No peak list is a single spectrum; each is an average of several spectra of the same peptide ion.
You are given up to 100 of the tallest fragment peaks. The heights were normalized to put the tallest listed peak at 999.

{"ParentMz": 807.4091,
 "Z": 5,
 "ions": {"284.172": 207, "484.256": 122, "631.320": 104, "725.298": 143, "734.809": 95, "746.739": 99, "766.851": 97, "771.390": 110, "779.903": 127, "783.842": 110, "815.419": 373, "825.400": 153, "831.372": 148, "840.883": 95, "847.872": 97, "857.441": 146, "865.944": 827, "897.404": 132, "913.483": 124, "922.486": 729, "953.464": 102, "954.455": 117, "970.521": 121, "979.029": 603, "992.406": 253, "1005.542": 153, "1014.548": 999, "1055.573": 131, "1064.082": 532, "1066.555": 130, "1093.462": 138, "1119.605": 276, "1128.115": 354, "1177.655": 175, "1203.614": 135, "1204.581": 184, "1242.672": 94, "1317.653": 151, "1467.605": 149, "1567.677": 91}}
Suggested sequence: IVSEFGRDANDTGSTEVQVALLTAQINHLQGHFAEHK
ID confidence: 99%
Alternative assignments: none in contention
Modified residues: none
Chemical formula: C175H274N52O58
Intensity explained: 82%
Taxon: Escherichia coli
Peaks accounted for: [(284.172, "y(2)"), (484.256, "y(4)"), (631.320, "y(5)"), (766.851, "b(15)-H2O^2"), (779.903, "y(13)^2"), (815.419, "y(14)^2"), (825.400, "y(7)"), (831.372, "b(16)-H2O^2"), (857.441, "y(15)-NH3^2"), (865.944, "y(15)^2"), (913.483, "y(16)-H2O^2"), (922.486, "y(16)^2"), (953.464, "y(8)"), (954.455, "y(8) iso1"), (970.521, "y(17)-NH3^2"), (979.029, "y(17)^2"), (1005.542, "y(18)-H2O^2"), (1014.548, "y(18)^2"), (1055.573, "y(19)-NH3^2"), (1064.082, "y(19)^2"), (1066.555, "y(9)"), (1119.605, "y(20)-NH3^2"), (1128.115, "y(20)^2"), (1177.655, "y(21)^2"), (1203.614, "y(10)"), (1204.581, "b(11)"), (1317.653, "y(11)")]

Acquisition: Taxonomy: Escherichia coli. Ion dissociation was performed by HCD.